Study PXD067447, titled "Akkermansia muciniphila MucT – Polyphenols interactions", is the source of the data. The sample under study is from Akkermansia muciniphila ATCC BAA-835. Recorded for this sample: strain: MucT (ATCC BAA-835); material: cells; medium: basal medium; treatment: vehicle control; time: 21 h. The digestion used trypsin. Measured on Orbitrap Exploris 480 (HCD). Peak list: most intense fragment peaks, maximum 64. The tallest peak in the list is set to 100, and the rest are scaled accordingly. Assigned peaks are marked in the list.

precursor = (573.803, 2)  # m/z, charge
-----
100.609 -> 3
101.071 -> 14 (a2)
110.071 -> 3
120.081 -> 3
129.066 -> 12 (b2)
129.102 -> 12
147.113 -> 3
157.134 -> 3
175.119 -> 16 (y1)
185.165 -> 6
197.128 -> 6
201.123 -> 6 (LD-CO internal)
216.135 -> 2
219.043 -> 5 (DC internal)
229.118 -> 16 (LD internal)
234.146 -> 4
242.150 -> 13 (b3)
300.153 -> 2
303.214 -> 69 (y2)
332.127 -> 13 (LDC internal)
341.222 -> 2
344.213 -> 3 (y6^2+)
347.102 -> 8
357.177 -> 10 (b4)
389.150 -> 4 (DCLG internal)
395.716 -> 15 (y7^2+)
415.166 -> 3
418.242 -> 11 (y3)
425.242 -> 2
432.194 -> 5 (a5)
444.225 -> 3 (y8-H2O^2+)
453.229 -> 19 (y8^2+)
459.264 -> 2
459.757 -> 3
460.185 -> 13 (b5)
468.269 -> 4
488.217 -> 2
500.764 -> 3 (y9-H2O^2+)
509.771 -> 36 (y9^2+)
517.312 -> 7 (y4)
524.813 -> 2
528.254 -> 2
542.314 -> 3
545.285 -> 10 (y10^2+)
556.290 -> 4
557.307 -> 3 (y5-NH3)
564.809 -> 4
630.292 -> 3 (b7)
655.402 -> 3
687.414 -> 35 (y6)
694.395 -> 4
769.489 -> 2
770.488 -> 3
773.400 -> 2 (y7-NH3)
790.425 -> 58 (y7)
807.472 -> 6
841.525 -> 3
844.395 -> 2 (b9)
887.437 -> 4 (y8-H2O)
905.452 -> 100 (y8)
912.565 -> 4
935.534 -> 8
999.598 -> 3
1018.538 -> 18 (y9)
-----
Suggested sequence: GALDCLGVDKR
Probability: 0.99
Formula: C47H83N15O16S; Monoisotopic mass: 1145.5863 Da; Explained intensity: 81%; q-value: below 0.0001; From protein: Small ribosomal subunit protein uS12 (rpsL, B2UMU4); Position in protein: 100-110; Neutral mass: 1145.591 Da; Residues the ladder does not order: L6-G7